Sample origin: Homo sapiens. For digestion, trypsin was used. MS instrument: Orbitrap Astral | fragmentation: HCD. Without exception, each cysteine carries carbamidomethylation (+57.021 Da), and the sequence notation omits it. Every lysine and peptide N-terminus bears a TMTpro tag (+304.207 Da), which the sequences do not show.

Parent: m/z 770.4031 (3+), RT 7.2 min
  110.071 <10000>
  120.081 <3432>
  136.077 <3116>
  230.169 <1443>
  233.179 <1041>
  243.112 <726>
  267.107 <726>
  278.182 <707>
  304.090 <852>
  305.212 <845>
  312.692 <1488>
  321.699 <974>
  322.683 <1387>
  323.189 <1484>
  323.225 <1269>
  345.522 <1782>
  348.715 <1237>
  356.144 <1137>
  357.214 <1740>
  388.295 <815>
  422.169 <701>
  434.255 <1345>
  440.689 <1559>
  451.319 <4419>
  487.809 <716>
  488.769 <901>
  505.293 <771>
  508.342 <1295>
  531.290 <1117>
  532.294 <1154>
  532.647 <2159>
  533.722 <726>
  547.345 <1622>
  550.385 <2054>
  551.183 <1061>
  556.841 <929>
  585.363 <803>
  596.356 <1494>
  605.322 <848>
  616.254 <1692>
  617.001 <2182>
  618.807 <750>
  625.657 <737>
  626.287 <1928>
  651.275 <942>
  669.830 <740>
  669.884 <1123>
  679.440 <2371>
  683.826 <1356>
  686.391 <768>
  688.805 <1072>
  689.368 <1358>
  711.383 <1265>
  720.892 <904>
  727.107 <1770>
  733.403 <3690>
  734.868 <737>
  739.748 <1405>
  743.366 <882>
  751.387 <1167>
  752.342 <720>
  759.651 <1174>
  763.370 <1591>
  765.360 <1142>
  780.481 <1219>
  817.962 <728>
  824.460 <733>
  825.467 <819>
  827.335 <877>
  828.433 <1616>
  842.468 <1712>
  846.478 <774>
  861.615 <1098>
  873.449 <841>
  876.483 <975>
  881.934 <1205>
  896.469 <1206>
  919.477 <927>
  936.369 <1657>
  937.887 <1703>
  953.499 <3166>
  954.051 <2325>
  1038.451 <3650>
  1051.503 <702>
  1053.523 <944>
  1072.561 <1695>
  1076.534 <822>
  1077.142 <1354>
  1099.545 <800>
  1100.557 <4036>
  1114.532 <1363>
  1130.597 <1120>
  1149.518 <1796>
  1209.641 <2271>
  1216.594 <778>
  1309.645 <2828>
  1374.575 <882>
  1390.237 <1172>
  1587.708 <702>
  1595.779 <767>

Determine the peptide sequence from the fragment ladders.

The precursor ion (m/z 770.4031, charge 3+) has a neutral mass of 2308.187 Da.

y series, reading in from the C-terminus, initial value water plus a proton (19.018):
y1 451.319: +432.301 = K(+304.21)
y2 550.385: +99.066 = V
y3 679.440: +129.055 = E
y4 780.481: +101.041 = T
y(n) 1209.641: +429.160 = a gap that this step does not resolve
Delta mass, final y ion to intact peptide (MH+): 1099.55 = a gap that this step does not resolve

Take a proton (1.007) as the start and read the b series from the N-terminus:
b1 434.255: +433.248 = E with the terminal +304.21
b2 547.345: +113.090 = L/I
b4 733.403: +186.058 = maybe A + D, or E + G; order not shown
b5 896.469: +163.066 = Y
b6 953.499: +57.030 = G
b7 1100.557: +147.058 = F

Sequence with mass gaps: EL[186.058 Da]YGF[429.160 Da]TEVK. Mass does not tell L from I, so L stands for either.

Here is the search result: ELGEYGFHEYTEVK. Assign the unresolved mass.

GE accounts for the 186.058 gap (calc. 186.064).
HEY accounts for the 429.160 gap (calc. 429.165).
Peptide mass: 2308.187 Da (calculated).

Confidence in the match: 0.99
What each peak is: 110.071 [immonium H], 120.081 [immonium F], 136.077 [immonium Y], 305.212 [intact tag], 434.255 [b1], 451.319 [y1], 547.345 [b2], 550.385 [y2], 605.322 [y7(2+)], 679.440 [y3], 683.826 [b9(2+)], 733.403 [b4], 765.360 [b10(2+)], 780.481 [y4], 881.934 [y12(2+)], 896.469 [b5], 953.499 [b6], 1072.561 [a7], 1100.557 [b7], 1209.641 [y7]